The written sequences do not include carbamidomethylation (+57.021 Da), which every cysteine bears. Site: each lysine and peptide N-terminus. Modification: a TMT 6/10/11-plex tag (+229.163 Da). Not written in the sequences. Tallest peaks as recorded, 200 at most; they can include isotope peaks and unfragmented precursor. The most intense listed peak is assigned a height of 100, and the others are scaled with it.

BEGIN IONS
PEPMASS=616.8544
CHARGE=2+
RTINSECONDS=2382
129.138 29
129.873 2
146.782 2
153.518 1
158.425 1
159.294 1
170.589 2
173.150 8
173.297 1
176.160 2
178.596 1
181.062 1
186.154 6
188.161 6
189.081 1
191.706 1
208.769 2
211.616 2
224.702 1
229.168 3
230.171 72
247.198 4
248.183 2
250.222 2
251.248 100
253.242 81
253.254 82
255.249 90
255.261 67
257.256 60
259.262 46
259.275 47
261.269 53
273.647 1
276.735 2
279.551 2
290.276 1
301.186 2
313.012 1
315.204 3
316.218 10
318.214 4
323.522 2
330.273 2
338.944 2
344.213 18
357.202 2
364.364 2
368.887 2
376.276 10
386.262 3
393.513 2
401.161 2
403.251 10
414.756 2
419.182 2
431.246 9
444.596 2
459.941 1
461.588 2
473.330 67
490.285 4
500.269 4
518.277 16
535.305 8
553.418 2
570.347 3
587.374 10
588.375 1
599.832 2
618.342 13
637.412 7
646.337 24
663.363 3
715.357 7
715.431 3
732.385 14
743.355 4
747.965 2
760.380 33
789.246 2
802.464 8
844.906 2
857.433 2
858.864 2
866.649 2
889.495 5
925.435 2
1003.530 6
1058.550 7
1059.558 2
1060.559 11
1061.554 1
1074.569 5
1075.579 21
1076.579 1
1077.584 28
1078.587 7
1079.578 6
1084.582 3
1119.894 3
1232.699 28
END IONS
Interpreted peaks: 376.276: y1; 473.330: y2; 587.374: y3; 715.431: y4; 802.464: y5; 889.495: y6; 344.213: b1; 431.246: b2; 518.277: b3; 646.337: b4; 760.380: b5; 857.433: b6; 570.347: y3-NH3; 500.269: b3-H2O; 743.355: b5-NH3; 316.218: a1; 403.251: a2; 490.285: a3; 618.342: a4; 732.385: a5; 1232.699: p; 230.171: tag ion; 129.138: reporter ion; 588.375: y3 13C
Best hit: NSSQNPK
Reliability: 99%
Close rivals: none found
Elemental formula: C46[13C]8H91N13[15N]2O17; Bonds covered: 6 of 6; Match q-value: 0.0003; Organism: Mytilus galloprovincialis

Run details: This one is from Mytilus galloprovincialis. The peptides come from proteins digested with trypsin. What were the spectra measured on? LTQ Orbitrap Elite.